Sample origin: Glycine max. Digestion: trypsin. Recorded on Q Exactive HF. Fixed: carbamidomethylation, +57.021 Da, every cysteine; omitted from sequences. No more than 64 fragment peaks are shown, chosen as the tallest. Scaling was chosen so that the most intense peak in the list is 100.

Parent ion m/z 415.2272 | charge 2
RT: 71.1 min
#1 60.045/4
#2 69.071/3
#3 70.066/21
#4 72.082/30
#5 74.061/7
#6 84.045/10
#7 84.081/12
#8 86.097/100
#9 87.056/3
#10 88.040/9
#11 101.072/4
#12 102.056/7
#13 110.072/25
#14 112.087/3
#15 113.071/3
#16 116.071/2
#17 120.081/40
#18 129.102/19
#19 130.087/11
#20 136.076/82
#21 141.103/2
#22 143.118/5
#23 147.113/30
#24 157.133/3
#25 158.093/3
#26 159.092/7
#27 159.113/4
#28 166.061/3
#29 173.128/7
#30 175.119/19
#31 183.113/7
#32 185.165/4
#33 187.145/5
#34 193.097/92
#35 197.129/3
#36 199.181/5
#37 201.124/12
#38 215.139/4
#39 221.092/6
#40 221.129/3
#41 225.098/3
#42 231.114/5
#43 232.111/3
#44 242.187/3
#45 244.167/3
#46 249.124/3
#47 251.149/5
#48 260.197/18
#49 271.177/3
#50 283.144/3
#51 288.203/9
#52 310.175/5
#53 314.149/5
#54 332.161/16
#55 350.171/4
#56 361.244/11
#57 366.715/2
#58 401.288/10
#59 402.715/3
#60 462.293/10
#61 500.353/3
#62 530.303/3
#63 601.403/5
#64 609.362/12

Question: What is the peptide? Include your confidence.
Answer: GYFTTLK, 0.98

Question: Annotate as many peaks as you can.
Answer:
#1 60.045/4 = ?
#2 69.071/3 = ?
#3 70.066/21 = ?
#4 72.082/30 = ?
#5 74.061/7 = imm(T)
#6 84.045/10 = ?
#7 84.081/12 = imm(K-NH3)
#8 86.097/100 = imm(L/I)
#9 87.056/3 = ?
#10 88.040/9 = ?
#11 101.072/4 = ?
#12 102.056/7 = ?
#13 110.072/25 = ?
#14 112.087/3 = ?
#15 113.071/3 = ?
#16 116.071/2 = ?
#17 120.081/40 = imm(F)
#18 129.102/19 = y1-H2O
#19 130.087/11 = y1-NH3
#20 136.076/82 = imm(Y)
#21 141.103/2 = ?
#22 143.118/5 = ?
#23 147.113/30 = y1
#24 157.133/3 = ?
#25 158.093/3 = ?
#26 159.092/7 = ?
#27 159.113/4 = ?
#28 166.061/3 = ?
#29 173.128/7 = ?
#30 175.119/19 = ?
#31 183.113/7 = ?
#32 185.165/4 = ?
#33 187.145/5 = int. TL-CO
#34 193.097/92 = a2
#35 197.129/3 = int. TL-H2O
#36 199.181/5 = ?
#37 201.124/12 = ?
#38 215.139/4 = int. TL
#39 221.092/6 = b2
#40 221.129/3 = int. FT-CO
#41 225.098/3 = ?
#42 231.114/5 = int. FT-H2O
#43 232.111/3 = ?
#44 242.187/3 = y2-H2O
#45 244.167/3 = ?
#46 249.124/3 = int. FT
#47 251.149/5 = ?
#48 260.197/18 = y2
#49 271.177/3 = ?
#50 283.144/3 = ?
#51 288.203/9 = ?
#52 310.175/5 = ?
#53 314.149/5 = ?
#54 332.161/16 = int. FTT-H2O
#55 350.171/4 = int. FTT
#56 361.244/11 = y3
#57 366.715/2 = ?
#58 401.288/10 = ?
#59 402.715/3 = ?
#60 462.293/10 = y4
#61 500.353/3 = ?
#62 530.303/3 = ?
#63 601.403/5 = ?
#64 609.362/12 = y5

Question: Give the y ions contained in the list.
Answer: y1, y2, y3, y4 and y5.

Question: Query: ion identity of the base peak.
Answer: m/z 86.097 = imm(L/I); the immonium ion of leucine or isoleucine.

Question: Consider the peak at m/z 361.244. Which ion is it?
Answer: Peak at m/z 361.244, assigned y3: the last 3 residues (TLK), charge 1+.

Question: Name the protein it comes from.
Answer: Large ribosomal subunit protein bL32c (rpl32, Q2PMN0), residues 24 to 30 (shared; other genes: 1).